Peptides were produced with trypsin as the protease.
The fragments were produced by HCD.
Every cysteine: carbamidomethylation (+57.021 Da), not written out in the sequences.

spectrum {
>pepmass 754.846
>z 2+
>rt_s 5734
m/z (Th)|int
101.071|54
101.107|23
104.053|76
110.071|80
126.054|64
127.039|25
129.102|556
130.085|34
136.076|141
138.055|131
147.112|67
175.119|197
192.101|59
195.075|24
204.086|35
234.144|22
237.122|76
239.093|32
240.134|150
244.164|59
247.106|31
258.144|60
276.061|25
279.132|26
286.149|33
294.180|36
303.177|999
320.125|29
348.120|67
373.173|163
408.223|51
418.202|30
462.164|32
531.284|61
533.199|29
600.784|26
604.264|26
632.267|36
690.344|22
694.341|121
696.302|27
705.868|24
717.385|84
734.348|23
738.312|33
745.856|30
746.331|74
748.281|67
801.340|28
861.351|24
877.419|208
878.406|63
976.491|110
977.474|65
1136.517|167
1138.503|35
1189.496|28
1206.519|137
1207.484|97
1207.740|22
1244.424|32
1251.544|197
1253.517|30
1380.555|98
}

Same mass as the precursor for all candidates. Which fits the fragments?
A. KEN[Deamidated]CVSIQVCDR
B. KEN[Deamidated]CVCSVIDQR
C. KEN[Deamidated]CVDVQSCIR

(B)

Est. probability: 0.99
Interpreted peaks: immonium Q (101.071), a1+ (101.107), y1+ (175.119), b2-H2O+ (240.134), b2+ (258.144), y2-NH3+ (286.149), y2+ (303.177), b3+ (373.173), y3+ (418.202), y4+ (531.284), b4+ (533.199), b5+ (632.267), y6+ (717.385), precursor-NH3++ (746.331), y7+ (877.419), y8+ (976.491), y9+ (1136.517), b10-NH3+ (1189.496), b10+ (1206.519), y10+ (1251.544)